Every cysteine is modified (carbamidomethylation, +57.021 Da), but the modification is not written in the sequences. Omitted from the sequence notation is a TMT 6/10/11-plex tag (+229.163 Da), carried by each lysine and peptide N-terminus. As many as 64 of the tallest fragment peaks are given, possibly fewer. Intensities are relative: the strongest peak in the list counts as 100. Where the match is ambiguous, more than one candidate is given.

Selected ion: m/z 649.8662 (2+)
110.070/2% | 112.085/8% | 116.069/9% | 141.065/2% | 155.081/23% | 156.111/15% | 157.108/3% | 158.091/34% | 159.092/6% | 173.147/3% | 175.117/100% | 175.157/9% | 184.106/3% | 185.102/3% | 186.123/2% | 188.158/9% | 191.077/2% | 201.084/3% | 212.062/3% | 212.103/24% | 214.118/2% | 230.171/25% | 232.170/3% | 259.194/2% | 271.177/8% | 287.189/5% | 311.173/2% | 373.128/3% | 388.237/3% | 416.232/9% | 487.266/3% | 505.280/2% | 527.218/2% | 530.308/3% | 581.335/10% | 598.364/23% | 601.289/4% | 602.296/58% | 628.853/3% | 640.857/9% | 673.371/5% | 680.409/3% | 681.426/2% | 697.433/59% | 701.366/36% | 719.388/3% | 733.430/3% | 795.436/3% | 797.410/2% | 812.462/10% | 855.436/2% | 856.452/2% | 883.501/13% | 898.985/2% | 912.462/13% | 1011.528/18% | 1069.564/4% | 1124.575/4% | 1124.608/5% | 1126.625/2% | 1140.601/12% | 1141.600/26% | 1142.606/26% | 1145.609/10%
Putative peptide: GEADVPGGVLR
Estimated confidence: very high
Other contenders: none close
Chemical formula: C53[13C]4H96N15[15N]O18
Mass error: -1.1 ppm
Share of listed intensity explained: 74%
Backbone bonds with an ion: 9 of 10
Measured neutral mass: 1297.718 Da
Order taken from the database: P6-G7
Ions assigned: {"112.09": "Imm-R-NH3", "155.08": "int PG", "157.11": "y1-H2O", "158.09": "y1-NH3", "175.12": "y1", "201.08": "int EA", "212.10": "int PGG", "214.12": "int GGV", "230.17": "whole tag", "259.19": "a1", "271.18": "y2-NH3", "287.19": "b1", "311.17": "int VPGG", "388.24": "a2", "416.23": "b2", "487.27": "b3", "581.34": "y6-NH3", "598.36": "y6", "602.30": "b4", "640.86": "precursor-H2O 2+", "673.37": "a5", "680.41": "y7-NH3", "697.43": "y7", "701.37": "b5", "795.44": "y8-NH3", "812.46": "y8", "855.44": "b7", "883.50": "y9", "912.46": "b8", "1011.53": "b9", "1124.61": "b10"}

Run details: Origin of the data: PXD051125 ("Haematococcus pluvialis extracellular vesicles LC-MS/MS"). Sample conditions: organism: Haematococcus pluvialis; material: extracellular vesicles from culture medium; treatment: high light (350 µmol/m2/s) and sodium acetate (45 mM) stress; extract: exosome protein extraction kit, tryptic peptides; method: TMT labelling, HPLC fractionation, LC-MS/MS. Proteins were subjected to digestion with trypsin.